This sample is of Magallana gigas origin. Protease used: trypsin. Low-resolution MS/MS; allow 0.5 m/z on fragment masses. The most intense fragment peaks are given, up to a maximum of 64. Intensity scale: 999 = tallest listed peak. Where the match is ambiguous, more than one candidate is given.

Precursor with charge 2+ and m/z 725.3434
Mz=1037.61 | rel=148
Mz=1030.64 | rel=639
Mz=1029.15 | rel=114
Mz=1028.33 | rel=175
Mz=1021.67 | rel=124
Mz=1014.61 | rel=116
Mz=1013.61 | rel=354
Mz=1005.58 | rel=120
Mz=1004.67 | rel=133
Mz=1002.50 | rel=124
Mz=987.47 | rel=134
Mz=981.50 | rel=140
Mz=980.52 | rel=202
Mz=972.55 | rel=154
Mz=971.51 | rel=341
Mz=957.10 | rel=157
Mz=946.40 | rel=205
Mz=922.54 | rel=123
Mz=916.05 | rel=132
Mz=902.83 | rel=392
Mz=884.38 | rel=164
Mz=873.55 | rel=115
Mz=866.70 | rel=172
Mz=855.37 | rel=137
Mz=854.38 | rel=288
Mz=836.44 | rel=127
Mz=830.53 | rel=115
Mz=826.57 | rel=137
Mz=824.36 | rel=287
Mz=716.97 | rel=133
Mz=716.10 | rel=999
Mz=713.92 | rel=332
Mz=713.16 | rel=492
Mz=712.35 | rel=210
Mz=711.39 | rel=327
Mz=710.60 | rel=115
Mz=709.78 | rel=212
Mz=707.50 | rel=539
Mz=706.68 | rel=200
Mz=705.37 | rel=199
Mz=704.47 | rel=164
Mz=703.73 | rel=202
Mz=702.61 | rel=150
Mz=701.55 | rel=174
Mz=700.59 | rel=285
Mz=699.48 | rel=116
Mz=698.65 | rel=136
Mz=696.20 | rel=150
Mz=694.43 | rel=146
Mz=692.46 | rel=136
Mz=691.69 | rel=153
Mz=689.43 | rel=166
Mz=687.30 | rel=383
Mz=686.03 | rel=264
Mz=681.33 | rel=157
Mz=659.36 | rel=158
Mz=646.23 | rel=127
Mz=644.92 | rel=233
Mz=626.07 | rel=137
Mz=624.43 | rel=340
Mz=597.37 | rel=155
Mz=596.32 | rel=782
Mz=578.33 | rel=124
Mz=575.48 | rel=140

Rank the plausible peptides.
AMFEFLDPSHQK [98%]

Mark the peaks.
y5-H2O 578.33
y5 596.32
y5 13C 597.37
y10^2+ 624.43
y6 711.39
p-H2O^2+ 716.10
y7 824.36
b7 854.38
b7 13C 855.37
y8 971.51
y8 13C 972.55

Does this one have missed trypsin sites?
It has none.

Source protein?
L-threonine 3-dehydrogenase, mitochondrial (A0A8W8JMM3), residues 444 to 455 (not unique: other genes encoding it, 3).

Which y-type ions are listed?
y5, y6, y7, y8 and y10.